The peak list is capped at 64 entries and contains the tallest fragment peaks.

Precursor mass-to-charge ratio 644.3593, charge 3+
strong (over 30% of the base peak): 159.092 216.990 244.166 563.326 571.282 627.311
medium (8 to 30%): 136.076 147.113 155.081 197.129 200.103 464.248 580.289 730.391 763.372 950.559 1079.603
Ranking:
1) RPELLLLDEHTAALDPK [strong]
Elemental formula: C86H143N23O27
Precursor error: +1.9 ppm
Bonds covered: 5 of 16
Protein: ABC transporter ATP-binding protein (IGS65_001430, A0AAX1K469)
Location: 169-185
Species: Streptococcus mutans
Measured neutral mass: 1930.056 Da
Residues whose order the peaks leave open: R1-D8, H10-A13, L14-D15
Peaks accounted for:
y1 147.113
y2 244.166
b8 950.559
b9 1079.603
b13++ 730.391

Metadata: In terms of species, the sample is from Streptococcus mutans serotype C. Conditions of this sample: material: cytoplasmic membrane; medium: Terleckyj defined medium; genotype: sfp deletion. Digested with trypsin. The instrument in this experiment was Q Exactive HF.